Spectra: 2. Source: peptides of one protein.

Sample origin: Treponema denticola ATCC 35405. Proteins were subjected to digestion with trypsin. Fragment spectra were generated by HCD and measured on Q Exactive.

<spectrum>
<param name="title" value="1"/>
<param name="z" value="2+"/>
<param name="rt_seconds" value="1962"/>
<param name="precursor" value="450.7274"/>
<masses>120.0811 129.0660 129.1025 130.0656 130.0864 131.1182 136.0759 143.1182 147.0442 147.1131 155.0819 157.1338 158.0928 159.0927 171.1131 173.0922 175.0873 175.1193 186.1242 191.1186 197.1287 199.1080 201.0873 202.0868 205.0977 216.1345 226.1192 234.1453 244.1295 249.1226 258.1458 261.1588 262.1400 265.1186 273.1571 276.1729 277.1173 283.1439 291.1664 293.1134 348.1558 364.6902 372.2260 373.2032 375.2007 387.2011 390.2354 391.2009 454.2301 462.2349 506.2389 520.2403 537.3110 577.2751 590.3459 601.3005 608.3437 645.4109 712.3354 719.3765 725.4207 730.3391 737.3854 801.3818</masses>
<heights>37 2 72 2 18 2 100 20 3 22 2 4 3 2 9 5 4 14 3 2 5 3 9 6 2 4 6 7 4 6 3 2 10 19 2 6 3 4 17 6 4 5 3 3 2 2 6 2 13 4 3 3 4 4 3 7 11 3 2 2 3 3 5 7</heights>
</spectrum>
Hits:
1) YEAFKDK (99%)
Identified fragments:
ion	m/z
Imm-Y	136.0759
y1-H2O	129.1025
Imm-F	120.0811
y1	147.1131
a2	265.1186
y1-NH3	130.0864
y5	608.3437
y2	262.1400
int. EA	201.0873
b2	293.1134
y3	390.2354
int. FK	276.1729
y6	737.3854
int. EA-CO	173.0922
int. AFKD	462.2349
y2-H2O	244.1295
int. EAF	348.1558
y3-H2O	372.2260
y6-H2O	719.3765
int. FKD	391.2009

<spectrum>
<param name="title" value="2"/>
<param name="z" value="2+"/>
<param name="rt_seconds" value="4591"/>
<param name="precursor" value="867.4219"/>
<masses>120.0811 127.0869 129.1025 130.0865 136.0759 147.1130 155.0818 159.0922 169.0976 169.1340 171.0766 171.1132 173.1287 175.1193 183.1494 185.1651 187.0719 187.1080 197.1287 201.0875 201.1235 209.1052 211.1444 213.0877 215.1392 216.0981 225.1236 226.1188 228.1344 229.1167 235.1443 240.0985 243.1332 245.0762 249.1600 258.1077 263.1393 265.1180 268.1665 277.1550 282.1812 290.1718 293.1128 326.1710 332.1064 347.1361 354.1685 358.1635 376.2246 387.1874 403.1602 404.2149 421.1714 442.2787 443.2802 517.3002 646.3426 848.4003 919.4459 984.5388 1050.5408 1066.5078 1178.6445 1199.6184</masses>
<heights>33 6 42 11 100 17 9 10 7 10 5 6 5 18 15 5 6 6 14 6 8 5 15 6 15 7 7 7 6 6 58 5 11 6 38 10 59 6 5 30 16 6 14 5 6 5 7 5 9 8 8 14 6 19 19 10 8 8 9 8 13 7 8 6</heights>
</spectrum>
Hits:
1) VYLYEFASDELNE(+14.02)K (90%)
Identified fragments:
ion	m/z
Imm-Y	136.0759
b2	263.1393
a2	235.1443
y1-H2O	129.1025
int. YL-CO	249.1600
Imm-F	120.0811
int. YL	277.1550
y1	147.1130
int. EL-CO	215.1392
y3	404.2149
int. YE	293.1128
y1-NH3	130.0865
int. EL	243.1332
int. NE(+14.02)	258.1077
y4	517.3002
b3	376.2246
y8	919.4459
y5	646.3426
y7	848.4003
y3-NH3	387.1874
y9	1066.5078
int. EL-H2O	225.1236
int. YE-CO	265.1180
int. LN	228.1344
int. FASD	421.1714
int. DE	245.0762
y2	290.1718
int. NE(+14.02)-H2O	240.0985
int. DEL	358.1635

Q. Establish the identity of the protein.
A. Conserved domain protein (TDE_2369, Q73K53).

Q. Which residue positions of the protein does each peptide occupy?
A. VYLYEFASDELNEK (86-99), YEAFKDK (264-270).

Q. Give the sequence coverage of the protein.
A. 6% of the sequence (21 out of 365 residues).